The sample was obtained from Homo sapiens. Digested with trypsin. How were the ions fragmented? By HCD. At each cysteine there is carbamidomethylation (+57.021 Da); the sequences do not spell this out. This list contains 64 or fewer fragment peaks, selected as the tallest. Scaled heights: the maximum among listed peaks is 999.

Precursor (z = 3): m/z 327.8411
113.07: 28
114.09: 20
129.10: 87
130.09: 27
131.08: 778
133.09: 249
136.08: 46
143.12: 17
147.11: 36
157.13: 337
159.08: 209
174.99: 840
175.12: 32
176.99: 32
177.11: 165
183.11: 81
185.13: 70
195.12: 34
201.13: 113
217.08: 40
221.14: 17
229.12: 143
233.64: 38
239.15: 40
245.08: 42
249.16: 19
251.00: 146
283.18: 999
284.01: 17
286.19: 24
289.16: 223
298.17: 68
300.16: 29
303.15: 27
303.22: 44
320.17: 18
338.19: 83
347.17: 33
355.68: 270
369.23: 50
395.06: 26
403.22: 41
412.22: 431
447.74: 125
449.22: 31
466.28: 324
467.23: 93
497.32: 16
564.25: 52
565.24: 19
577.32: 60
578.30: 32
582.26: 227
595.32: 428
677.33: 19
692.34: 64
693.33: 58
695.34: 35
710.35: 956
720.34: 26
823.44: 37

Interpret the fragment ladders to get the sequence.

The precursor ion (m/z 327.8411, charge 3+) has a neutral mass of 980.501 Da.

y series read C-terminus first; origin at water plus a proton (19.018):
y1 147.11: +128.09 = K
y2 303.22: +156.11 = R
y3 466.28: +163.06 = Y
y4 595.32: +129.04 = E
y5 710.35: +115.03 = D
y6 823.44: +113.09 = L/I
From the end of the y ladder to the whole peptide (MH+): 158.07 = perhaps A + S, or G + T (order unknown)

Result: {158.07}LDEYRK, incomplete where a mass is shown. L = Leu or Ile.

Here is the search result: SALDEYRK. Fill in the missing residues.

Gap 158.07 -> SA (158.069)
Peptide mass: 980.493 Da (calculated).

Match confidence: 99%
Peak labels: y5 (710.35); a2 (131.08); y6 2+ (412.22); y4 (595.32); int AL-CO (157.13); y3 (466.28); y5 2+ (355.68); y4-H2O 2+ (289.16); b2 (159.08); int LD (229.12); y7 2+ (447.74); int LD-CO (201.13); y1-H2O (129.10); int AL (185.13); y4 2+ (298.17); y5-H2O (692.34); y4-H2O (577.32); int DEYR (564.25); Imm-Y (136.08); y2 (303.22); int DE (245.08); y6-H2O 2+ (403.22); int DE-CO (217.08); y3 2+ (233.64); y6 (823.44); y1 (147.11); y5-NH3 2+ (347.17); y4-NH3 (578.30); int EYR (449.22); int ALD (300.16); y1-NH3 (130.09); y2-NH3 (286.19); int YR (320.17)